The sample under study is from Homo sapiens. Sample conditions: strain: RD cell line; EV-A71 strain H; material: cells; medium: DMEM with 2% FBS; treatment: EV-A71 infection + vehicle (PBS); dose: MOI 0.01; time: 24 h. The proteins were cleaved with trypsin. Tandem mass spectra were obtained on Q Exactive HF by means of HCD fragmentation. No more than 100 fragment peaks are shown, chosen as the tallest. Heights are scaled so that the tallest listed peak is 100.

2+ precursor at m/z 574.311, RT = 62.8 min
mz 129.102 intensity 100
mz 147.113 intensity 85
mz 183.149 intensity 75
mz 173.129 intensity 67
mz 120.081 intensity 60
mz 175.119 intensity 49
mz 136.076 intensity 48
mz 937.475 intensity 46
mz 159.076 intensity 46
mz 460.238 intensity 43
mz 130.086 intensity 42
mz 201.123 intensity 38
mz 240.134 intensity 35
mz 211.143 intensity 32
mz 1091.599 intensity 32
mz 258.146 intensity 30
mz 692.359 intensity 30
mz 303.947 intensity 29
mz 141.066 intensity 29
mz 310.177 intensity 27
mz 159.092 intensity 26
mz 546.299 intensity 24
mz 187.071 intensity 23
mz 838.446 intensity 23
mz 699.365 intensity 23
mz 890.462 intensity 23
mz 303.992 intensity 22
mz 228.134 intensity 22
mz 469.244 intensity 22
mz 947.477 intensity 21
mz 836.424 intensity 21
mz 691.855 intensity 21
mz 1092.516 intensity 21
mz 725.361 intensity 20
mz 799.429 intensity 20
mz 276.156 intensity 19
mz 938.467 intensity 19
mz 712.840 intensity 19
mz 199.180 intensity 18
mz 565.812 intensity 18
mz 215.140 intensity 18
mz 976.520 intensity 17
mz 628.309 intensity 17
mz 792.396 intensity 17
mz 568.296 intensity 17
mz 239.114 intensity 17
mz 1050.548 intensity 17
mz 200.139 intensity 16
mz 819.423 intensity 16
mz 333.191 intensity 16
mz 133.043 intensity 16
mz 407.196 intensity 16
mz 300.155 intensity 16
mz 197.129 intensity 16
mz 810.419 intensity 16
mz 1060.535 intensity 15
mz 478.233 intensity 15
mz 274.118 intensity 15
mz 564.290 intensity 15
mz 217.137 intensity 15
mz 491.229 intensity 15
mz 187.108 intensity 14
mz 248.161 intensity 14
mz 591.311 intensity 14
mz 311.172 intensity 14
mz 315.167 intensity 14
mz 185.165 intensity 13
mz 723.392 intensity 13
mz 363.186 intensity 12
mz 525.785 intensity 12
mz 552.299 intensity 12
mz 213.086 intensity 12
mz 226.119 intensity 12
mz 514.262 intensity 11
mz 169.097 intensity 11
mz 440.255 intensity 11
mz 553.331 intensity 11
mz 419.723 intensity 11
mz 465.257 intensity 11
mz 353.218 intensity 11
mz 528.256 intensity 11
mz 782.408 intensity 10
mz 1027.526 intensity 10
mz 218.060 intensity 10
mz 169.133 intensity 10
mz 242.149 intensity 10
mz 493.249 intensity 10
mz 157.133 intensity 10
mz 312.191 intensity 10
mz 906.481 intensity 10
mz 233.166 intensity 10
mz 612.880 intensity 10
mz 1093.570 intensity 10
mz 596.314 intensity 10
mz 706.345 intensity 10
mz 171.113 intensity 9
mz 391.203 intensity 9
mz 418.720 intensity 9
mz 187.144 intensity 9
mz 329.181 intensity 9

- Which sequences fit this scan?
  PLTHFELYK
How sure: 99%

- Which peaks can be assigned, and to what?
  y1-H2O at 129.102, y1 at 147.113, a2 at 183.149, imm(F) at 120.081, imm(Y) at 136.076, y7 at 937.475, y7-H2O²⁺ at 460.238, y1-NH3 at 130.086, b2 at 211.143, y2 at 310.177, b7 at 838.446, y5 at 699.365, y7²⁺ at 469.244, y6 at 836.424, b6 at 725.361, y8 at 1050.548, b6²⁺ at 363.186, y8²⁺ at 525.785, y4 at 552.299, b7²⁺ at 419.723, b3 at 312.191, b5 at 596.314, y6²⁺ at 418.720

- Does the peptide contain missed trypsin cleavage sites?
  No missed sites.